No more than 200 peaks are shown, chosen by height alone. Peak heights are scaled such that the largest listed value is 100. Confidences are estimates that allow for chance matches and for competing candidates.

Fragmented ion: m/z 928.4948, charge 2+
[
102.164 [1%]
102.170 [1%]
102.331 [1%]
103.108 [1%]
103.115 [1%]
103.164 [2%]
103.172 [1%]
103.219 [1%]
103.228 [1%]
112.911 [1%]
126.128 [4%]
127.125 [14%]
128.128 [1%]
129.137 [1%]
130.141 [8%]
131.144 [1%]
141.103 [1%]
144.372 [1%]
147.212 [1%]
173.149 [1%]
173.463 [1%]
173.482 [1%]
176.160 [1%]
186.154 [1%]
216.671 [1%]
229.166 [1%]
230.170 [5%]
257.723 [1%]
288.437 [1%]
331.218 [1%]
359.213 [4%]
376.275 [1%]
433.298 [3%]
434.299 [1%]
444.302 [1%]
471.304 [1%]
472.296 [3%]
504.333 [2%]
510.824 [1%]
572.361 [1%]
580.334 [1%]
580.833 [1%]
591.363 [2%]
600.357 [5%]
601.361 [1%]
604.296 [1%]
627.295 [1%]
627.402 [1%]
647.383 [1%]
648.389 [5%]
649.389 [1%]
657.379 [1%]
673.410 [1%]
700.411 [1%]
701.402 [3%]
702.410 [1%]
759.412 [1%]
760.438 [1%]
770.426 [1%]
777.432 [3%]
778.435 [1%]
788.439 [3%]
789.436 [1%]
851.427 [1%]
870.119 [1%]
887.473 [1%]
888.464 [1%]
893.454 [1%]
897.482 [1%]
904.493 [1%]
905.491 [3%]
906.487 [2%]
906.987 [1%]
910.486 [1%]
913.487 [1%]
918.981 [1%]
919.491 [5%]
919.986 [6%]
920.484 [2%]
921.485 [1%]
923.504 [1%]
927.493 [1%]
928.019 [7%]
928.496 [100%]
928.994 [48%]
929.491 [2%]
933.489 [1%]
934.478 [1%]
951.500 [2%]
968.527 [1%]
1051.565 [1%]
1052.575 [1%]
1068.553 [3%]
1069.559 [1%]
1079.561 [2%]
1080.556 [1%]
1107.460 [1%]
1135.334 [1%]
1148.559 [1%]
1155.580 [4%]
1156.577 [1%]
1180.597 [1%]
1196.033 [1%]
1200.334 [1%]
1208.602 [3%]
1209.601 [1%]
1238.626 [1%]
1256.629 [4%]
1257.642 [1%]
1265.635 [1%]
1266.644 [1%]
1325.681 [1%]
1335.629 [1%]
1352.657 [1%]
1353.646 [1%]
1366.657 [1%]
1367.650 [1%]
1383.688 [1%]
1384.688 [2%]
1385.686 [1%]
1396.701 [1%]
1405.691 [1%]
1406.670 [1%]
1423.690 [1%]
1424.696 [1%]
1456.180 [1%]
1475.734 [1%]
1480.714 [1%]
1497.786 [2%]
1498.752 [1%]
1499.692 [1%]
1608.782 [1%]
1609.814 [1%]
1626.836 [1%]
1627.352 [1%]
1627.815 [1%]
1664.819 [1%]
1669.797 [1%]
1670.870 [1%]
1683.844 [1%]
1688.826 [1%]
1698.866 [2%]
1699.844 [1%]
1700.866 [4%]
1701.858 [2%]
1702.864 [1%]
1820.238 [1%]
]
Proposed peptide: (tmt)-ELQTSYQEGSAGK(tmt), probability 99%
Modified residues: a TMT 6/10/11-plex tag on the N-terminus and a TMT 6/10/11-plex tag on K13; Monoisotopic mass: 1854.9729 Da; Error: +1.2 ppm; Cleavages seen: 12 of 12; Protein: Intraflagellar transport protein 81 (IFT81, Q68RJ5); Taxon: Chlamydomonas reinhardtii; Residues whose order the peaks leave open: none
Assignments: tag reporter at 126.128; tag reporter at 127.125; tag reporter at 128.128; tag reporter at 129.137; tag reporter at 130.141; tag reporter at 131.144; cleaved tag at 230.170; a1 at 331.218; b1 at 359.213; y1 at 376.275; y2 at 433.298; y2 iso1 at 434.299; a2 at 444.302; b2 at 472.296; y3 at 504.333; a3 at 572.361; y4 at 591.363; b3 at 600.357; b3 iso1 at 601.361; y5 at 648.389; y5 iso1 at 649.389; a4 at 673.410; b4 at 701.402; b4 iso1 at 702.410; y6-H2O at 759.412; a5 at 760.438; b5-H2O at 770.426; y6 at 777.432; y6 iso1 at 778.435; b5 at 788.439; b5 iso1 at 789.436; y7-H2O at 887.473; y7-NH3 at 888.464; y7 at 905.491; y7 iso1 at 906.487; p-H2O 2+ at 919.491; p-H2O 2+ iso1 at 919.986; p-H2O 2+ iso2 at 920.484; a6 at 923.504; p 2+ at 928.496; p 2+ iso1 at 928.994; p 2+ iso2 at 929.491; b6-H2O at 933.489; b6-NH3 at 934.478; b6 at 951.500; a7 at 1051.565; a7 iso1 at 1052.575; y8 at 1068.553; y8 iso1 at 1069.559; b7 at 1079.561; b7 iso1 at 1080.556; y9 at 1155.580; y9 iso1 at 1156.577; b8 at 1208.602; b8 iso1 at 1209.601; y10-H2O at 1238.626; y10 at 1256.629; y10 iso1 at 1257.642; b9 at 1265.635; b9 iso1 at 1266.644; b10-NH3 at 1335.629; b10 at 1352.657; y11-NH3 at 1367.650; y11 at 1384.688; y11 iso1 at 1385.686; b11-H2O at 1405.691; b11-NH3 at 1406.670; b11 at 1423.690; b11 iso1 at 1424.696; b12 at 1480.714; y12 at 1497.786

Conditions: The sample was prepared from Chlamydomonas reinhardtii. Enzymatic digestion was performed using trypsin. Instrument = Orbitrap Fusion; fragmentation = HCD.